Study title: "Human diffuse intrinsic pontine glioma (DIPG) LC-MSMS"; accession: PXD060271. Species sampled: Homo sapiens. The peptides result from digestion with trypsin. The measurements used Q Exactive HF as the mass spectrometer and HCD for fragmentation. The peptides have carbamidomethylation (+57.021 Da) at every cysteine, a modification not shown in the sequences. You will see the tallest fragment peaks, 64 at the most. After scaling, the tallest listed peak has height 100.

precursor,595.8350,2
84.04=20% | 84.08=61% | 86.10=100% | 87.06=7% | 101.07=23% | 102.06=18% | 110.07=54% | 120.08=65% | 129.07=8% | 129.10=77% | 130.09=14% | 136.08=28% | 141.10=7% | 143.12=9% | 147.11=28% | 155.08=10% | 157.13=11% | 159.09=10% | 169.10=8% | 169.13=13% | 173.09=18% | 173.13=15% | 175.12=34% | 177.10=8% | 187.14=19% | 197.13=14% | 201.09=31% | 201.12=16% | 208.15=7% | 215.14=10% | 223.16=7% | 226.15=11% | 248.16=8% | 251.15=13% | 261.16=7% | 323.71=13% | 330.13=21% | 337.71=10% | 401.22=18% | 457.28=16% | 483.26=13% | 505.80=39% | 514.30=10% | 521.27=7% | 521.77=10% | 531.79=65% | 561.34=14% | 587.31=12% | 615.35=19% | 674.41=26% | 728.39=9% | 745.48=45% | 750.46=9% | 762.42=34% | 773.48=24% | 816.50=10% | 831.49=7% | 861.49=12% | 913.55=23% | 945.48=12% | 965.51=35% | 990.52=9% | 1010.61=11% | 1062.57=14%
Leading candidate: KPPFSLSWTK (prob. 0.99)
Modifications: none
Formula: C58H87N13O14
Error: +5.0 ppm
Intensity explained: 38%
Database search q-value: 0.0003
From protein: Isoform 2 of HBS1-like protein (HBS1L, Q9Y450-2)
Location: 545-554
Protein's organism: Homo sapiens
Peaks accounted for:
84.04=20% ? | 84.08=61% imm. K-17 | 86.10=100% imm. L/I | 87.06=7% ? | 101.07=23% ? | 102.06=18% ? | 110.07=54% ? | 120.08=65% imm. F | 129.07=8% ? | 129.10=77% y1-18 | 130.09=14% y1-17 | 136.08=28% ? | 141.10=7% ? | 143.12=9% ? | 147.11=28% y1 | 155.08=10% ? | 157.13=11% ? | 159.09=10% imm. W | 169.10=8% ? | 169.13=13% ? | 173.09=18% ? | 173.13=15% ? | 175.12=34% ? | 177.10=8% ? | 187.14=19% ? | 197.13=14% ? | 201.09=31% ? | 201.12=16% ? | 208.15=7% b2-18 | 215.14=10% ? | 223.16=7% ? | 226.15=11% b2 | 248.16=8% y2 | 251.15=13% ? | 261.16=7% ? | 323.71=13% ? | 330.13=21% ? | 337.71=10% ? | 401.22=18% ? | 457.28=16% ? | 483.26=13% y8(2+) | 505.80=39% ? | 514.30=10% ? | 521.27=7% y4 | 521.77=10% ? | 531.79=65% y9(2+) | 561.34=14% ? | 587.31=12% ? | 615.35=19% ? | 674.41=26% ? | 728.39=9% ? | 745.48=45% ? | 750.46=9% ? | 762.42=34% ? | 773.48=24% ? | 816.50=10% ? | 831.49=7% ? | 861.49=12% ? | 913.55=23% ? | 945.48=12% ? | 965.51=35% y8 | 990.52=9% ? | 1010.61=11% ? | 1062.57=14% y9